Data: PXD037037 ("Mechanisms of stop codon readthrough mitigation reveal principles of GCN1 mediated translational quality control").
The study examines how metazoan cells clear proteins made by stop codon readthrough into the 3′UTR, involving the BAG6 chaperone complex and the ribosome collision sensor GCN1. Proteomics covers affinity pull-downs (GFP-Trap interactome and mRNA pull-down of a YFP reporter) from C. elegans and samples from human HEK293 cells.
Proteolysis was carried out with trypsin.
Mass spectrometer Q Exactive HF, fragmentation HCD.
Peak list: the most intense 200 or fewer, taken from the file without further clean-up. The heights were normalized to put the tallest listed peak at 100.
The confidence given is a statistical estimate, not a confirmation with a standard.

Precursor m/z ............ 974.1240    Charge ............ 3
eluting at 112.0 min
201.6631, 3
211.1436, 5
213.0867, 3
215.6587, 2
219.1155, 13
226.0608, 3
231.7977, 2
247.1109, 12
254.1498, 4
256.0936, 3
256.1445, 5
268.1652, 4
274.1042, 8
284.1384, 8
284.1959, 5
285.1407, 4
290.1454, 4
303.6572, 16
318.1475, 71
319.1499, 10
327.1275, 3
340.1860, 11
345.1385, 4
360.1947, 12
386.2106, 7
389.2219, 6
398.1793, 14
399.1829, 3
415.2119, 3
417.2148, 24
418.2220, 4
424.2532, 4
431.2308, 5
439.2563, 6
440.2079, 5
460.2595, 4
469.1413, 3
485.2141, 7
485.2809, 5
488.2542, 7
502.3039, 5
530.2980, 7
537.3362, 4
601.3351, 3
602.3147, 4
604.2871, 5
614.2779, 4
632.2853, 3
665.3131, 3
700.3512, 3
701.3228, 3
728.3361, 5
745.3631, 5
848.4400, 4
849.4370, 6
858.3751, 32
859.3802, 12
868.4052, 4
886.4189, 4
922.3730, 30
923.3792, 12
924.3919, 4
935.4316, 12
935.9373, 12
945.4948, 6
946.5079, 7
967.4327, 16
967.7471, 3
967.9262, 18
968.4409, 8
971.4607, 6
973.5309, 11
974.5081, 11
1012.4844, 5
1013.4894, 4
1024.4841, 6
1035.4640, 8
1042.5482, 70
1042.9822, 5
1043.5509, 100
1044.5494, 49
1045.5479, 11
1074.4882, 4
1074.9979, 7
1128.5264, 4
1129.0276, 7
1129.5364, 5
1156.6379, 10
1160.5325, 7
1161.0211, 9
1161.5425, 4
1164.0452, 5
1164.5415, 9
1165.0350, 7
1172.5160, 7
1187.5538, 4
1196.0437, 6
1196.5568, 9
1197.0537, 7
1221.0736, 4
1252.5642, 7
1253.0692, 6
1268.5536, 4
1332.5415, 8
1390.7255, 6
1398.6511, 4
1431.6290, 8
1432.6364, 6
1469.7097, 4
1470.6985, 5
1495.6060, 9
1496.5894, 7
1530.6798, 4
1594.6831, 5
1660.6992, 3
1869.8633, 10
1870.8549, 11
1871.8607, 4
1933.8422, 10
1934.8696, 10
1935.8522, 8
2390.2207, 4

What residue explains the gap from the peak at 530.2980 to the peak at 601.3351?
The distance between the peaks is 71.0371, which fits the residue mass of alanine (A), 71.0371.

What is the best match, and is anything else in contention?
GIM(ox)VLAGDTLPIEVYC(cam)HLPVM(ox)C(cam)EDR 0.99

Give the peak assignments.
  318.15 b_3
  858.38 y_7-64
  922.37 y_7
  417.21 b_4
  967.93 y_15(2+) isotope
  967.43 y_15(2+)
  935.43 y_15-64(2+)
  360.19 int(IM(ox)V)
  859.38 y_7-64 isotope
  935.94 y_15-64(2+) isotope
  923.38 y_7 isotope
  1870.85 y_15-64 isotope
  340.19 int(PIE)
  1869.86 y_15-64
  319.15 b_3 isotope
  1933.84 y_15
  1495.61 y_11
  1164.54 y_20-64(2+) isotope
  1035.46 y_8
  1332.54 y_10
  274.10 int(GDT)
  1165.04 y_20-64(2+) 2nd isotope
  1129.03 y_19-64(2+) isotope
  1172.52 y_9
  530.30 b_5
  1075.00 y_17(2+) isotope
  1160.53 y_19(2+)
  1252.56 y_21(2+)
  389.22 a_4
  1253.07 y_21(2+) isotope
  1196.04 y_20(2+)
  439.26 int(PIEV)
  971.46 y_8-64
  1129.54 y_19-64(2+) 2nd isotope
  1594.68 y_12
  1164.05 y_20-64(2+)
  431.23 int(M(ox)VLA)
  284.20 int(VLA)
  502.30 a_5
  1530.68 y_12-64
  1128.53 y_19-64(2+)
  1268.55 y_10-64
  602.31 int(PIEVY)
  1871.86 y_15-64 2nd isotope
  254.15 b_3-64
  1074.49 y_17(2+)
  537.34 b_6-64
  418.22 b_4 isotope
  290.15 y_2
  345.14 int(AGDT)
  256.09 int(GDT-18)
  601.34 b_6